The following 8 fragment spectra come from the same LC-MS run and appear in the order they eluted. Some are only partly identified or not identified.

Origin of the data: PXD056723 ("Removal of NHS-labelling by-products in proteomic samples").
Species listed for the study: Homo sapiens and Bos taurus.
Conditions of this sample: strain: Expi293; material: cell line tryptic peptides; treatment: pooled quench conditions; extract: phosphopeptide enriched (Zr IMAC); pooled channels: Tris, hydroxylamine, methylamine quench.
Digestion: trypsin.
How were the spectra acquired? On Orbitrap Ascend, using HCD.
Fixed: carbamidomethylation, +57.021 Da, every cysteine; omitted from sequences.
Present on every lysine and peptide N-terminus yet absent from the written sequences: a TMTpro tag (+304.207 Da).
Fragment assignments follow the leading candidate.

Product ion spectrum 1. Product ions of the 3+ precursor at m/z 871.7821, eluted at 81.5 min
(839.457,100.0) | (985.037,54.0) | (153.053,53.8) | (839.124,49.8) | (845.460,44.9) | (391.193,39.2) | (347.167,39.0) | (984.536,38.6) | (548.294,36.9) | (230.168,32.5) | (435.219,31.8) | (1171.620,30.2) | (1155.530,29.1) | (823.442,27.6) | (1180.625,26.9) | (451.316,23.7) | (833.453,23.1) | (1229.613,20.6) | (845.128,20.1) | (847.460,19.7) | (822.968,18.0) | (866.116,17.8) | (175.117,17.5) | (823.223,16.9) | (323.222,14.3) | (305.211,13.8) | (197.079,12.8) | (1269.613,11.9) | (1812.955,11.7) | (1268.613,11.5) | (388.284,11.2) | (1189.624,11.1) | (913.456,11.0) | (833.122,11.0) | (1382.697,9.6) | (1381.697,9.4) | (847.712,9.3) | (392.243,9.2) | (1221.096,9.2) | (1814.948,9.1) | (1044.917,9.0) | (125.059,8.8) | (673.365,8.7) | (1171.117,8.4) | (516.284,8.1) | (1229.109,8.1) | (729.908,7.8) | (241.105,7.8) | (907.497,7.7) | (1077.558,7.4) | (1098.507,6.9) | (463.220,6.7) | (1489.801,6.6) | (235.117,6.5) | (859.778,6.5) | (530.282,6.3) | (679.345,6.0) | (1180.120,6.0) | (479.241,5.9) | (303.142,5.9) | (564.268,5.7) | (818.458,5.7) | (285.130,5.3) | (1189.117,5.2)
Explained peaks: [(175.117, "y1 +R"), (463.220, "y5"), (564.268, "y6 +T"), (1098.507, "y12"), (1155.530, "y13 +G"), (1268.613, "y14 +L"), (1381.697, "y15 +L"), (907.497, "y16^2+ +K"), (984.536, "y18^2+ +PG"), (392.243, "b1 +S"), (673.365, "b7^2+"), (729.908, "b8^2+ +L"), (548.294, "b3-H3PO4"), (1171.117, "b20-H3PO4^2+"), (839.124, "precursor-H3PO4^3+"), (391.193, "YGGL internal"), (305.211, "whole tag"), (839.457, "precursor-H3PO4^3+ isotope"), (985.037, "y18^2+ isotope"), (1269.613, "y14 isotope"), (1382.697, "y15 isotope")]
Match: SSS[Phospho]PGKLLGSGYGGLTGGSSR 85%; SS[Phospho]SPGKLLGSGYGGLTGGSSR 15%
The doubt is over which residue is modified.
Elemental formula: C96[13C]14H184N27[15N]4O39P
Matched intensity: 42%

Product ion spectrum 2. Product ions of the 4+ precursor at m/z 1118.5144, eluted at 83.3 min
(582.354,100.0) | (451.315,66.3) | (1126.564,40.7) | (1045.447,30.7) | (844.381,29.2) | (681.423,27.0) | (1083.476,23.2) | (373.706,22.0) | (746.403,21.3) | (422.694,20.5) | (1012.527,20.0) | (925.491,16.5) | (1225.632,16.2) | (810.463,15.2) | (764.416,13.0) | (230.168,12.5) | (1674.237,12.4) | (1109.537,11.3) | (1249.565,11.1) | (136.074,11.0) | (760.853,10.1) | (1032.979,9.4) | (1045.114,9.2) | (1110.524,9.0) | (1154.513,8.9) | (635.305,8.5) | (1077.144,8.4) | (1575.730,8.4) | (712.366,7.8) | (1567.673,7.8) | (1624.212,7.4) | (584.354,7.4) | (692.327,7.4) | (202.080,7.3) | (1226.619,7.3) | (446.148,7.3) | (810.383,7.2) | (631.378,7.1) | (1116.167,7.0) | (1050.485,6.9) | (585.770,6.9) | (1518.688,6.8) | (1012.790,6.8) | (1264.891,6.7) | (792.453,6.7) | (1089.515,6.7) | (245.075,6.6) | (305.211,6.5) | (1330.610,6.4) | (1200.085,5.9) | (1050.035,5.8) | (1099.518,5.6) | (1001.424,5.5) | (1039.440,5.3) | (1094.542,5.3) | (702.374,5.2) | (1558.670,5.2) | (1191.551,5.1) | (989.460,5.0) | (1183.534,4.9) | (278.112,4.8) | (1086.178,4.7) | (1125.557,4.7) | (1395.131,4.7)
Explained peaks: [(451.315, "y1 +K"), (582.354, "y2 +M"), (681.423, "y3 +V"), (810.463, "y4 +E"), (925.491, "y5 +D"), (1012.527, "y6 +S"), (1126.564, "y7 +N"), (1225.632, "y8 +V"), (844.381, "b4"), (422.694, "b4^2+"), (585.770, "b8^2+"), (635.305, "b9^2+ +V"), (692.327, "b10^2+ +N"), (760.853, "b11^2+ +H"), (810.383, "b12^2+ +V"), (1191.551, "b20^2+"), (1045.114, "b26^3+"), (792.453, "y4-H2O"), (1109.537, "y7-NH3"), (1330.610, "y21-H2O^2+"), (631.378, "b3-H3PO4"), (746.403, "b4-H3PO4"), (373.706, "b4-H3PO4^2+"), (989.460, "b16-H2O^2+"), (1032.979, "b17-H2O^2+"), (1089.515, "b18-H2O^2+"), (202.080, "NS internal"), (245.075, "ED internal"), (278.112, "NY internal"), (446.148, "NSDE internal"), (136.074, "imm. Y"), (305.211, "whole tag"), (1045.447, "b26^3+ isotope")]
Match: RTS[Phospho]DPSAAVNHVSSTTSLGENYEDDDLVNSDEVMK 60%; RT[Phospho]SDPSAAVNHVSSTTSLGENYEDDDLVNSDEVMK 35%
The doubt is over which residue is modified.

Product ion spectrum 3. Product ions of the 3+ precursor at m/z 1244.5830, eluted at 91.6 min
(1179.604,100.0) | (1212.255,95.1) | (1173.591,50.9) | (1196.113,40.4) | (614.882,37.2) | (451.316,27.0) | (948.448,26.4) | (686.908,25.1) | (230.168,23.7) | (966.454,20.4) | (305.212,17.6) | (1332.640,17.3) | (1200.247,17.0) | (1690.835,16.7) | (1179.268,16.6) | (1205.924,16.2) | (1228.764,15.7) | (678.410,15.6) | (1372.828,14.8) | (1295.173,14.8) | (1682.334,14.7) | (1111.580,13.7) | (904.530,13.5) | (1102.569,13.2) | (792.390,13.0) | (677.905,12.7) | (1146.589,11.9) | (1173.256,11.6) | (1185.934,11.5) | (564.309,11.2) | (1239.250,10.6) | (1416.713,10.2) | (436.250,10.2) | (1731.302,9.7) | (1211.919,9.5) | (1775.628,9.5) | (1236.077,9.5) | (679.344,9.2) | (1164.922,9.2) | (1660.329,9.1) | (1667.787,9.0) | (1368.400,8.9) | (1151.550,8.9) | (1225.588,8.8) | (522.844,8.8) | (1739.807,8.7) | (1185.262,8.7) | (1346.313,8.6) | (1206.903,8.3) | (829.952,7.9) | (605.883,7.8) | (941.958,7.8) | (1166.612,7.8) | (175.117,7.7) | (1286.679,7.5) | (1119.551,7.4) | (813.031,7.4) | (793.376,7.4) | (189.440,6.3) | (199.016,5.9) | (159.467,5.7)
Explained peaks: [(175.117, "y1 +R"), (522.844, "y7^2+"), (1228.764, "y9 +PS"), (614.882, "y9^2+"), (686.908, "y11^2+ +GS"), (436.250, "b1 +M"), (564.309, "b2 +Q"), (792.390, "b4 +NN"), (966.454, "b6 +SS"), (605.883, "y9-H2O^2+"), (677.905, "y11-H2O^2+"), (829.952, "y14-NH3^2+"), (1102.569, "y19-H3PO4^2+"), (948.448, "b6-H2O"), (1332.640, "b10-H3PO4"), (1211.919, "precursor-H3PO4^3+"), (305.212, "whole tag"), (678.410, "y11-H2O^2+ isotope")]
Match: MQNNSSPSIS[Phospho]PNTS[Phospho]FTSDGSPSPLGGIKR 20%; MQNNSSPSIS[Phospho]PNTSFTSDGS[Phospho]PSPLGGIKR 15%; MQNNSSPSIS[Phospho]PNTSFTS[Phospho]DGSPSPLGGIKR 10%; MQNNSSPSIS[Phospho]PNT[Phospho]SFTSDGSPSPLGGIKR 5%
The doubt is over which residue is modified.

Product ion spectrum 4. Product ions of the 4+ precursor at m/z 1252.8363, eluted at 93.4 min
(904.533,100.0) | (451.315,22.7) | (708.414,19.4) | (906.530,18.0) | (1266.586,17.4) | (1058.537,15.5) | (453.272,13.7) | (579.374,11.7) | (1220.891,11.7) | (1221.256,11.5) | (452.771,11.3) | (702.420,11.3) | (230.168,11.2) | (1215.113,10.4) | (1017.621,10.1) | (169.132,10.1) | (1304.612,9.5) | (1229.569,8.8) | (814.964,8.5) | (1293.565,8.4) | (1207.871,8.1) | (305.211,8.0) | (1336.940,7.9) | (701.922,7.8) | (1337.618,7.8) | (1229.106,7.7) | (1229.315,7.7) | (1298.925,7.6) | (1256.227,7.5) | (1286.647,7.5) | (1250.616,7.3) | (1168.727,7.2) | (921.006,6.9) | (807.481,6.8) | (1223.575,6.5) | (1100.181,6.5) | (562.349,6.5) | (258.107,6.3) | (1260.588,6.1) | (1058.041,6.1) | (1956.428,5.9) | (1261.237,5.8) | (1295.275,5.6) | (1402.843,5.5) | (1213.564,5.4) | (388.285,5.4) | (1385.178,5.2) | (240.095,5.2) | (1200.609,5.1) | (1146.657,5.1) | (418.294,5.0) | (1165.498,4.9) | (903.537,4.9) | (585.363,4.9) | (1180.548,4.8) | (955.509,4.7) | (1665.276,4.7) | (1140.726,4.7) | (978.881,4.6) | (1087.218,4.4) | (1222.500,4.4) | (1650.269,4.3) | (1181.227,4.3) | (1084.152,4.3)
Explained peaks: [(451.315, "y1 +K"), (579.374, "y2 +Q"), (708.414, "y3 +E"), (807.481, "y4 +V"), (904.533, "y5 +P"), (452.771, "y5^2+"), (1017.621, "y6 +I"), (1146.657, "y7 +E"), (418.294, "b1 +L"), (1168.727, "b5"), (1402.843, "b7 +PH"), (701.922, "b7^2+"), (814.964, "b9^2+ +PE"), (921.006, "b11^2+ +PD"), (1058.041, "b13^2+ +CN"), (562.349, "y2-NH3"), (1140.726, "a5"), (305.211, "whole tag"), (702.420, "b7^2+ isotope")]
Match: LKNGFPHPEPDCNPS[Phospho]EAAS[Phospho]EESNSEIEQEIPVEQK 15%; LKNGFPHPEPDCNPSEAASEES[Phospho]NS[Phospho]EIEQEIPVEQK 15%; LKNGFPHPEPDCNPSEAAS[Phospho]EES[Phospho]NSEIEQEIPVEQK 15%; LKNGFPHPEPDCNPS[Phospho]EAASEES[Phospho]NSEIEQEIPVEQK 15%
The doubt is over which residue is modified.

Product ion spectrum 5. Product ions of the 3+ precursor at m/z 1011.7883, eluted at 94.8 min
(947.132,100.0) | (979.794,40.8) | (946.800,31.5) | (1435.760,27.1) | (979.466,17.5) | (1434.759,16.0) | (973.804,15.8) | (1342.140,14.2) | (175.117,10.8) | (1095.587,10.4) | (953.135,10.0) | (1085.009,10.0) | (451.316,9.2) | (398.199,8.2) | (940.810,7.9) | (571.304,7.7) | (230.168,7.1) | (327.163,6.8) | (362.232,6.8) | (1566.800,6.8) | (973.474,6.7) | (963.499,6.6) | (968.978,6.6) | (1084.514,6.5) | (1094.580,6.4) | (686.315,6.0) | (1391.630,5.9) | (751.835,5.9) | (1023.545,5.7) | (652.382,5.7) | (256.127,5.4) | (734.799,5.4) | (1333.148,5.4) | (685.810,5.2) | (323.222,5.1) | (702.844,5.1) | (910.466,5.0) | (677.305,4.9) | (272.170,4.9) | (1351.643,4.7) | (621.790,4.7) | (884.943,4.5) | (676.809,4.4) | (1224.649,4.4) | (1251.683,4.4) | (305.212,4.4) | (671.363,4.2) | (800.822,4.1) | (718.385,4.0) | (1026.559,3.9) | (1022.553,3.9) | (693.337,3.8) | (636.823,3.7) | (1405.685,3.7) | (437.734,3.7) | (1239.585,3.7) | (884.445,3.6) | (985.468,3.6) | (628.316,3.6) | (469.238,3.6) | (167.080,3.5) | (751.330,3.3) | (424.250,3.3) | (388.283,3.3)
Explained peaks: [(175.117, "y1 +R"), (652.382, "y6"), (910.466, "y8 +EE"), (1023.545, "y9 +L"), (1094.580, "y10 +A"), (1434.759, "y14"), (734.799, "b9^2+"), (437.734, "b5-H3PO4^2+"), (685.810, "b9-H3PO4^2+"), (751.330, "b10-H3PO4^2+"), (305.212, "whole tag"), (686.315, "b9-H3PO4^2+ isotope"), (751.835, "b10-H3PO4^2+ isotope"), (1435.760, "y14 isotope")]
Match: RQES[Phospho]SSS[Phospho]LEMPSGVALEEGAHVLR 20%; RQESS[Phospho]SS[Phospho]LEMPSGVALEEGAHVLR 20%; RQES[Phospho]SS[Phospho]SLEMPSGVALEEGAHVLR 20%; RQESS[Phospho]S[Phospho]SLEMPSGVALEEGAHVLR 20%
The doubt is over which residue is modified.

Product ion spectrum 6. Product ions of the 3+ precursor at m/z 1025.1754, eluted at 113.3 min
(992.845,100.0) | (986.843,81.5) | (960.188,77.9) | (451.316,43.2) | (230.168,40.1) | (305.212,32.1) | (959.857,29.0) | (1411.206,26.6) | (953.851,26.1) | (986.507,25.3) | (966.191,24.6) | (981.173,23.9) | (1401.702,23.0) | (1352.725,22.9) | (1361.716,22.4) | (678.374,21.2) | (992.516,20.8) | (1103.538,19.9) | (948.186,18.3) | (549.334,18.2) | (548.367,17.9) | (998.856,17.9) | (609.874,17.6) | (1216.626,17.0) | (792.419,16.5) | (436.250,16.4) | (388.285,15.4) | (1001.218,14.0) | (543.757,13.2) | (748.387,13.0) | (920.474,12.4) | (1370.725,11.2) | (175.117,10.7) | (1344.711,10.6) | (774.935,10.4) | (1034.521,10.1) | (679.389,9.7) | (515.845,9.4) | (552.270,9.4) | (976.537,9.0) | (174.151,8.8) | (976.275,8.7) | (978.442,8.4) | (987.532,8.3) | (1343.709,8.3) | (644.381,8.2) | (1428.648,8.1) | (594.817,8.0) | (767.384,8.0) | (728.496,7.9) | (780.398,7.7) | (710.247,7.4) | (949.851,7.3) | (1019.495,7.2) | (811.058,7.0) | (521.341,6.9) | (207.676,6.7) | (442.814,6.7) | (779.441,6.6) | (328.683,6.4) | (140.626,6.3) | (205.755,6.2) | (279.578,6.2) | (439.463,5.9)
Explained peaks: [(451.316, "y1 +K"), (515.845, "y3^2+ +FK"), (609.874, "y5^2+ +GM"), (780.398, "y8^2+ +SSS[Phospho]"), (436.250, "b1 +M"), (549.334, "b2 +L"), (678.374, "b3 +E"), (792.419, "b4 +N"), (920.474, "b5 +Q"), (1034.521, "b6 +N"), (644.381, "y6-H3PO4^2+"), (774.935, "y9-H3PO4^2+"), (1103.538, "b7-H3PO4"), (1216.626, "b8-H3PO4"), (521.341, "a2"), (992.516, "precursor-H3PO4^3+"), (1019.495, "precursor-NH3^3+"), (305.212, "whole tag")]
Match: MLENQNS[Phospho]LLSSSS[Phospho]GMFKK 60%; MLENQNS[Phospho]LLSS[Phospho]SSGMFKK 20%; MLENQNS[Phospho]LLSSS[Phospho]SGMFKK 10%; MLENQNS[Phospho]LLS[Phospho]SSSGMFKK 5%
The doubt is over which residue is modified.

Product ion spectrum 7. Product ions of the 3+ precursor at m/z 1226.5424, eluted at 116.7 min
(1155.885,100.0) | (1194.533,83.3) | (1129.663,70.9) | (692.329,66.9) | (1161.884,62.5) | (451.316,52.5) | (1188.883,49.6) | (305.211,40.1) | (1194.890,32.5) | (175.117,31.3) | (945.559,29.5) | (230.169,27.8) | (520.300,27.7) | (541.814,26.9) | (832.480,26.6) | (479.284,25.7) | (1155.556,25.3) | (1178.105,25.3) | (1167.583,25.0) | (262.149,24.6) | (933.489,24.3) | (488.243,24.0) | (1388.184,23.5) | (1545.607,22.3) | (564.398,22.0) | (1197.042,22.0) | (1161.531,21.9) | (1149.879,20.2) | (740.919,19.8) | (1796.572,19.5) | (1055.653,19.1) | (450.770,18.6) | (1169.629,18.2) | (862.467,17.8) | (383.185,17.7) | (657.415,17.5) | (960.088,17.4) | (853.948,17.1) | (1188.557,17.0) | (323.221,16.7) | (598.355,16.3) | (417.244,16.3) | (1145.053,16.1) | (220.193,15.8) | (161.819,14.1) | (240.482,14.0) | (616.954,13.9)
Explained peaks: [(175.117, "y1 +R"), (262.149, "y2 +S"), (488.243, "y4 +PE"), (692.329, "y6 +GF"), (520.300, "b2 +SQ"), (832.480, "b5 +LQA"), (945.559, "b6 +L"), (541.814, "b7^2+ +H"), (598.355, "b8^2+ +I"), (740.919, "b11^2+ +GLD"), (862.467, "b14-H3PO4^2+"), (305.211, "whole tag")]
Match: SQLQALHIGLDSSS[Phospho]IGS[Phospho]GPGDAEADDGFPESR 30%; SQLQALHIGLDS[Phospho]SSIGS[Phospho]GPGDAEADDGFPESR 20%; SQLQALHIGLDSS[Phospho]SIGS[Phospho]GPGDAEADDGFPESR 15%; SQLQALHIGLDS[Phospho]SS[Phospho]IGSGPGDAEADDGFPESR 5%
The doubt is over which residue is modified.

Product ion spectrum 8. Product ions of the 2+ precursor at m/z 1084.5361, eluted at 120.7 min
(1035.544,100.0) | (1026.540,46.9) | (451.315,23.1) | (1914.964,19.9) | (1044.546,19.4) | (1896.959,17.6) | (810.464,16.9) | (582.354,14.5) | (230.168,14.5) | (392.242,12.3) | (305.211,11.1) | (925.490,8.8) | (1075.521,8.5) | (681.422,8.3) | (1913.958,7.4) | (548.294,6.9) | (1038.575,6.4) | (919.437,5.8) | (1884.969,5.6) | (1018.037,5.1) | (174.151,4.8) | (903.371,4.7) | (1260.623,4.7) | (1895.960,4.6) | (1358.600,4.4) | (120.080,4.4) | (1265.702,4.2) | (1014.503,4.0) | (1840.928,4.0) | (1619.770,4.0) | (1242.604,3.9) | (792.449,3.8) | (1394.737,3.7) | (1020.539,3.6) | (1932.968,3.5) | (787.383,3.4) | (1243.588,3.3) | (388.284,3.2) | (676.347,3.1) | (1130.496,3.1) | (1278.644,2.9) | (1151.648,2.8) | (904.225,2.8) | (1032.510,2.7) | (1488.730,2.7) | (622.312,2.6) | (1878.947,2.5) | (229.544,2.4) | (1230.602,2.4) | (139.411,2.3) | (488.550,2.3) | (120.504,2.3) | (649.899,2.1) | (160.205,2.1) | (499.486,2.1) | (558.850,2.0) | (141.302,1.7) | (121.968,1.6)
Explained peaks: [(451.315, "y1 +K"), (582.354, "y2 +M"), (681.422, "y3 +V"), (810.464, "y4 +E"), (925.490, "y5 +D"), (1038.575, "y6 +L"), (1151.648, "y7 +L"), (1265.702, "y8 +N"), (1394.737, "y9 +E"), (392.242, "b1 +S"), (903.371, "b5"), (1130.496, "b7 +NL"), (1243.588, "b8 +L"), (1358.600, "b9 +D"), (792.449, "y4-H2O"), (548.294, "b3-H3PO4"), (676.347, "b4-H3PO4"), (919.437, "b6-H3PO4"), (1032.510, "b7-H3PO4"), (1260.623, "b9-H3PO4"), (1488.730, "b11-H3PO4"), (1619.770, "b12-H3PO4"), (1035.544, "precursor-H3PO4^2+"), (1075.521, "precursor-H2O^2+"), (305.211, "whole tag")]
Match: SSS[Phospho]QENLLDEVMK 70%; SS[Phospho]SQENLLDEVMK 30%
The doubt is over which residue is modified.